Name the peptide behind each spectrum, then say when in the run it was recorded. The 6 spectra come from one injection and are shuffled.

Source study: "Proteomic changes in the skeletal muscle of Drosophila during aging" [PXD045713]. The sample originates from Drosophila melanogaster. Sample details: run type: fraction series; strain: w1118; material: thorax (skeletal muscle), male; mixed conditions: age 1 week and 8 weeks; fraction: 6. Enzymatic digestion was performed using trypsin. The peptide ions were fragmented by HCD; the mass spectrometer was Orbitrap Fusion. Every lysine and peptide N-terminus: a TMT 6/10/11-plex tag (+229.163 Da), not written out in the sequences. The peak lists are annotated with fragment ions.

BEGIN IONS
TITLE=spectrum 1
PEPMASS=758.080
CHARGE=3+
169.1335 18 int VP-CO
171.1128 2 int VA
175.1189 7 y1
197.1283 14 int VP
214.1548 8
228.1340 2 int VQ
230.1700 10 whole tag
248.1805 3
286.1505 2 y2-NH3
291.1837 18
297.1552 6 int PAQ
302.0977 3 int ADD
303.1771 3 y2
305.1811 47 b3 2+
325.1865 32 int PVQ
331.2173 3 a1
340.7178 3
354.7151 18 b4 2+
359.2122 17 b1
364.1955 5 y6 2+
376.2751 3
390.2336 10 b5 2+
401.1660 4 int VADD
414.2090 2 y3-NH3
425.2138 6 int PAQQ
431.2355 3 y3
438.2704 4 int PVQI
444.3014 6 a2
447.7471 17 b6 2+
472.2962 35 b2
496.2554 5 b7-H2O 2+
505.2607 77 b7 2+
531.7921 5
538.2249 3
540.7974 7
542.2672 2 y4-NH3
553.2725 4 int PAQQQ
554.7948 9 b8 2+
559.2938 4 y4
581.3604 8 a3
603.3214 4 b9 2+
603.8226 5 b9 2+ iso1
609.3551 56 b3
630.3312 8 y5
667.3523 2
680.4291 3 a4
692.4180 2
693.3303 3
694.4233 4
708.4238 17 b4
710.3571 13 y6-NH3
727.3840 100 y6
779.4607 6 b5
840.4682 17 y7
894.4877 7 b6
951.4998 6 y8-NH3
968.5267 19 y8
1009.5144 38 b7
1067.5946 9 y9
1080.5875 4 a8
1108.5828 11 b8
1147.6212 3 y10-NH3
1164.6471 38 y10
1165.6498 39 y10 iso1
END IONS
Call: EIHVADDVPVQIPAQQQR
Assignment confidence: near certain, 99%
Other candidates: none
Retention time: 63.6 min

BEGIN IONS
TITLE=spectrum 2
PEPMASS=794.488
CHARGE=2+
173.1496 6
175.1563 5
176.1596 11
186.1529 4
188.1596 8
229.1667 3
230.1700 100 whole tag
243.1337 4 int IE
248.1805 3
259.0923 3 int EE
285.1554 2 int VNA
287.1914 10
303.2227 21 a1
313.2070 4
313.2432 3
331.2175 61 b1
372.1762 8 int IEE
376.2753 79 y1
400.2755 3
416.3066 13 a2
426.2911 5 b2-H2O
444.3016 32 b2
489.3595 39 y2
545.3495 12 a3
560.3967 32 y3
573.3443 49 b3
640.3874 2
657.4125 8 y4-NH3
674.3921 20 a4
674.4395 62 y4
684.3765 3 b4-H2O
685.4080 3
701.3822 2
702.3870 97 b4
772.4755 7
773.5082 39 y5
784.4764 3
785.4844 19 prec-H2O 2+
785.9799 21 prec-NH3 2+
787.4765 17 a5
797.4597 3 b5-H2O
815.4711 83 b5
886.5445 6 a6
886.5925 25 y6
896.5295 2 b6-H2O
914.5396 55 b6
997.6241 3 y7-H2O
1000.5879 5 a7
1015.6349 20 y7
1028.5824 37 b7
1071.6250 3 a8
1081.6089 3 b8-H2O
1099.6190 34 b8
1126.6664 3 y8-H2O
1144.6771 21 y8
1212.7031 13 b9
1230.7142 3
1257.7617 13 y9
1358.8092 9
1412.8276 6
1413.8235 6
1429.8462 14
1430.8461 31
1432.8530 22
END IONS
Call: TIEELVNALK
Assignment confidence: near certain, 99%
Other candidates: none
Retention time: 121.6 min

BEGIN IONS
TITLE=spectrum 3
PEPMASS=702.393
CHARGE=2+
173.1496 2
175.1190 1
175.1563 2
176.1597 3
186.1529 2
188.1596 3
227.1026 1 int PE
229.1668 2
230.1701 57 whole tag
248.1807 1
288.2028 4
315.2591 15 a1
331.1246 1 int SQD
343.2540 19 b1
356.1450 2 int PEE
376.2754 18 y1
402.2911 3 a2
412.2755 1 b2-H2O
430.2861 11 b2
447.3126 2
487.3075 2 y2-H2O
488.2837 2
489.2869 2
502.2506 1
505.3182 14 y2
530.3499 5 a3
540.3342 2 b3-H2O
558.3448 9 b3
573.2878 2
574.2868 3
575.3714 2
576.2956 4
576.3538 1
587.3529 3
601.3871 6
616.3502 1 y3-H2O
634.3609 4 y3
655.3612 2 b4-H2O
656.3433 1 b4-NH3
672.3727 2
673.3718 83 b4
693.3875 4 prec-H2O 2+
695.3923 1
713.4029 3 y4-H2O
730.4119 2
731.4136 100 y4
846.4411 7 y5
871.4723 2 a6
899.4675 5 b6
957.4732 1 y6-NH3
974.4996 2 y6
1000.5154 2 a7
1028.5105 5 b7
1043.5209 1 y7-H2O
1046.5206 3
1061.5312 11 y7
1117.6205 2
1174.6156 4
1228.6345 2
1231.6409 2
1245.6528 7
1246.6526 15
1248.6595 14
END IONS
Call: LSQDPEEK
Assignment confidence: near certain, 99%
Other candidates: none
Retention time: 34.3 min

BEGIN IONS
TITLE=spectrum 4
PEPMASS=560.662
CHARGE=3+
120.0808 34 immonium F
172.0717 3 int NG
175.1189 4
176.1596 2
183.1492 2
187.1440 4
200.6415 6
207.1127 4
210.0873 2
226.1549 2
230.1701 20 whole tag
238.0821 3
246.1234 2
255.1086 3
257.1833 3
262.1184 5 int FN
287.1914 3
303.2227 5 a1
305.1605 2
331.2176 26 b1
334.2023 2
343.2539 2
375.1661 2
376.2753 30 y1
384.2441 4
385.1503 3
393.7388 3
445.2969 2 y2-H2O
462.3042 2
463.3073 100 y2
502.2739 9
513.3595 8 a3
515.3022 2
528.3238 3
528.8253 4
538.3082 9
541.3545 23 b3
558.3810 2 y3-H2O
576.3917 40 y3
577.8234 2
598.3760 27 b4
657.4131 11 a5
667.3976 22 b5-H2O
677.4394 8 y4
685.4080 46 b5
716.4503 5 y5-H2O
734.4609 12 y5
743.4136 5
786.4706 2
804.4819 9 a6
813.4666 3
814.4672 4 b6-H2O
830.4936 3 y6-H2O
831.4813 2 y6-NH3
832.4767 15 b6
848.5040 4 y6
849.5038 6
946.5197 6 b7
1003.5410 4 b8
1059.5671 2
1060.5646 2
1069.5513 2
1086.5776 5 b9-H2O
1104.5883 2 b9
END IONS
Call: TPIGSFNGTLSK
Assignment confidence: near certain, 99%
Other candidates: none
Retention time: 69.9 min

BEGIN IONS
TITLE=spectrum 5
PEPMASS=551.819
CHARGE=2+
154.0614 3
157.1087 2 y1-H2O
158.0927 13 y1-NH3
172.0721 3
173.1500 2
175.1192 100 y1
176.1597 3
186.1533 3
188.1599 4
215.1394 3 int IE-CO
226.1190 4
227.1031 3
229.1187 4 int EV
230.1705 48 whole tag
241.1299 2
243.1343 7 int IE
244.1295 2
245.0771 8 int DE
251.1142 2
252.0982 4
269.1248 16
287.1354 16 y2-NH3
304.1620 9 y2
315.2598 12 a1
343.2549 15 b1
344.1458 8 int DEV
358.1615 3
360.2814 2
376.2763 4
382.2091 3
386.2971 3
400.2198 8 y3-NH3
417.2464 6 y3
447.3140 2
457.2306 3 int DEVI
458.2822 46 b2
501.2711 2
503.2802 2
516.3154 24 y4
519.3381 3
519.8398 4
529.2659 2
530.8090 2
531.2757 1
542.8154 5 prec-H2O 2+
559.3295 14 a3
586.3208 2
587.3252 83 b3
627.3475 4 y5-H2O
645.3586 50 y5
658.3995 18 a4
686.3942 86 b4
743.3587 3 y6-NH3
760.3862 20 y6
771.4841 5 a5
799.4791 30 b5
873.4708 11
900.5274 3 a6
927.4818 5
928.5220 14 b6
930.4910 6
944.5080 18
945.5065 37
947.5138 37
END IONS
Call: LDEVIER
Assignment confidence: near certain, 99%
Other candidates: none
Retention time: 50.9 min

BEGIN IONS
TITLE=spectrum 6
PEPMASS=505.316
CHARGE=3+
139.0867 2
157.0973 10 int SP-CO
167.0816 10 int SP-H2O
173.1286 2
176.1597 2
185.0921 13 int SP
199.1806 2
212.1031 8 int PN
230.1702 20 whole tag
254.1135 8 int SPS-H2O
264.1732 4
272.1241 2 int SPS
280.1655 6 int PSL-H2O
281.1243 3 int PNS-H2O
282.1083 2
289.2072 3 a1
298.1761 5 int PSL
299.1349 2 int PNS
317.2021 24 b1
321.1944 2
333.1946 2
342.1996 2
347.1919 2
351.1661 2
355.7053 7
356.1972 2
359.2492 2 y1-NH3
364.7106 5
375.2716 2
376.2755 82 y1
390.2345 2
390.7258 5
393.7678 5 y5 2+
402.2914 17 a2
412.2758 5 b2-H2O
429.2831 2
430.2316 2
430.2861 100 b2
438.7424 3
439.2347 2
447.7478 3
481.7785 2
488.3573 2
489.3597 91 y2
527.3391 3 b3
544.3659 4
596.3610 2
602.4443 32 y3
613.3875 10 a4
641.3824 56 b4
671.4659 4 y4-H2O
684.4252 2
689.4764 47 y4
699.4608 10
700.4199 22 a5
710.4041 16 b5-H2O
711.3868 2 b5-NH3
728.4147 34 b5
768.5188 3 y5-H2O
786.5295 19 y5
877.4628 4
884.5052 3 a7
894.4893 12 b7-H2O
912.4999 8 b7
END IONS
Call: SLPNSPSLLK
Assignment confidence: near certain, 99%
Other candidates: none
Retention time: 70.7 min